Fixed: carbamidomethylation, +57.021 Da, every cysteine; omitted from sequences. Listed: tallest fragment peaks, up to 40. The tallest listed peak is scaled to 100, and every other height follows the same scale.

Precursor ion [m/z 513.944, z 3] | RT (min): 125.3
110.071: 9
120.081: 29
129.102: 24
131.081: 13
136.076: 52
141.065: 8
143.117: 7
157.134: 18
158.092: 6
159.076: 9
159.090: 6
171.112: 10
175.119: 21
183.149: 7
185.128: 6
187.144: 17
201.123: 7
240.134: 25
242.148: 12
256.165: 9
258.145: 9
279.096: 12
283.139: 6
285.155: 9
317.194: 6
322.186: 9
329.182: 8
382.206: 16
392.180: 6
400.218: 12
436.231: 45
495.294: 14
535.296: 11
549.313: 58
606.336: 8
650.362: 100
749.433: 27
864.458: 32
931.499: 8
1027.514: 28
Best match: GTVAAIYDVTLNFR 99%
Modifications: none; Chemical formula: C70H110N18O21; Monoisotopic mass: 1538.8093 Da; Cleavages seen: 12 of 13; Protein's organism: Mus musculus; Measured neutral mass: 1538.810 Da; Residues whose order the peaks leave open: G1-T2
Peak labels: 120.08 -> imm F; 131.08 -> a2; 136.08 -> imm Y; 141.07 -> b2-H2O; 143.12 -> internal-VA-CO; 157.13 -> internal-AI-CO; 158.09 -> y1-NH3; 159.08 -> b2; 171.11 -> internal-VA; 175.12 -> y1; 185.13 -> internal-AI; 201.12 -> internal-TV; 240.13 -> b3-H2O; 242.15 -> internal-VAA; 256.17 -> internal-AAI; 258.15 -> b3; 279.10 -> internal-YD; 322.19 -> y2; 329.18 -> b4; 382.21 -> b5-H2O; 392.18 -> internal-IYD; 400.22 -> b5; 436.23 -> y3; 495.29 -> b6-H2O; 549.31 -> y4; 650.36 -> y5; 749.43 -> y6; 864.46 -> y7; 1027.51 -> y8

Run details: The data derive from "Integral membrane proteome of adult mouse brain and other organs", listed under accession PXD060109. Species of origin: Mus musculus. Experimental condition: genotype: wild type; material: heart; extract: integral membrane fraction (carbonate-extracted); time: adult. Peptides were generated by digestion with trypsin.